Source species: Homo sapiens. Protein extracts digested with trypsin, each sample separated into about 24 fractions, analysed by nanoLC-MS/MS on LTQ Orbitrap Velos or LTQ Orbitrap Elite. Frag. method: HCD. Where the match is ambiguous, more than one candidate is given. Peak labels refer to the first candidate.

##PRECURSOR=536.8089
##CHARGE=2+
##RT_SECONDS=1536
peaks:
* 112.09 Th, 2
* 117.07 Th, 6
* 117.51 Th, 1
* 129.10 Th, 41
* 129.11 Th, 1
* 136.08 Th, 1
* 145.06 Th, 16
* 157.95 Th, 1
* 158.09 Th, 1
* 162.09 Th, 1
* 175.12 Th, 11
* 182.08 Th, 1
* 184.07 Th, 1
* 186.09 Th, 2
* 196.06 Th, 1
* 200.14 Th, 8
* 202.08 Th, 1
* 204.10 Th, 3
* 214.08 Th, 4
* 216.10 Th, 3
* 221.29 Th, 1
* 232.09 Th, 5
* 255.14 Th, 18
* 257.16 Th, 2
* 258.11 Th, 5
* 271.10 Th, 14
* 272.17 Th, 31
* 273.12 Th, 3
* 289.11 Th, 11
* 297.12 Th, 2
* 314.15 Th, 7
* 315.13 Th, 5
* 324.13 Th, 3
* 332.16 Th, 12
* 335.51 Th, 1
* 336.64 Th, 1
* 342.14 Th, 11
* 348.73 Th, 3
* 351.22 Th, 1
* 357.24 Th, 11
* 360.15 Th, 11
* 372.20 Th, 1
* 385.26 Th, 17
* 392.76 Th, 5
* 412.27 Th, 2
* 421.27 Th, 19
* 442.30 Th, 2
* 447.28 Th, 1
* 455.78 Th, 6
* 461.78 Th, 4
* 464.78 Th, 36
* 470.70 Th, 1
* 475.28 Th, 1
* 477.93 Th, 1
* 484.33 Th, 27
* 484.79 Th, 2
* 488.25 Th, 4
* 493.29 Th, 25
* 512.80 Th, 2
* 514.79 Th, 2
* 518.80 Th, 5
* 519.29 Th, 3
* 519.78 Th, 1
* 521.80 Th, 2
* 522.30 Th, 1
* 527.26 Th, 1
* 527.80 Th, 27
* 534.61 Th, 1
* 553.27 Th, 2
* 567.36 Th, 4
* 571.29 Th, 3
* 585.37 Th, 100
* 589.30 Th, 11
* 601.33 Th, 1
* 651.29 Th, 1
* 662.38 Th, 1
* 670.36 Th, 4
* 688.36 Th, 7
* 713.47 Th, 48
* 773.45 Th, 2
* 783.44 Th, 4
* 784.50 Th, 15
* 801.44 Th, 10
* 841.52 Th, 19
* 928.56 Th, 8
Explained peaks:
175.12 y1+ +R
272.17 y2+ +P
385.26 y3+ +I
484.33 y4+ +V
585.37 y5+ +T
713.47 y6+ +K
357.24 y6++
784.50 y7+ +A
392.76 y7++
841.52 y8+ +G
421.27 y8++
928.56 y9+ +S
464.78 y9++
493.29 y10++ +G
145.06 b2+ +SG
232.09 b3+ +S
289.11 b4+ +G
360.15 b5+ +A
488.25 b6+ +K
589.30 b7+ +T
688.36 b8+ +V
801.44 b9+ +I
158.09 y1-NH3+
255.14 y2-NH3+
567.36 y5-H2O+
348.73 y6-NH3++
412.27 y8-H2O++
455.78 y9-H2O++
214.08 b3-H2O+
271.10 b4-H2O+
342.14 b5-H2O+
571.29 b7-H2O+
670.36 b8-H2O+
783.44 b9-H2O+
117.07 a2+
204.10 a3+
332.16 a5+
773.45 a9+
527.80 p-H2O++
184.07 int GSG-H2O
200.14 int AK
202.08 int GSG
216.10 int SGA
257.16 int GAK
273.12 int GSGA
442.30 int KTVI
112.09 imm(R-NH3)
129.11 imm(R)
Possible peptides:
1) SGSGAKTVIPR, very high, 99%
Molecular formula: C45H81N15O15 | Mass error: -0.4 ppm | Intensity explained: 84% | Protein: Cytosolic non-specific dipeptidase (CNDP2, Q96KP4) | Residues: 324-334 | Species: Homo sapiens | Order taken from the database: none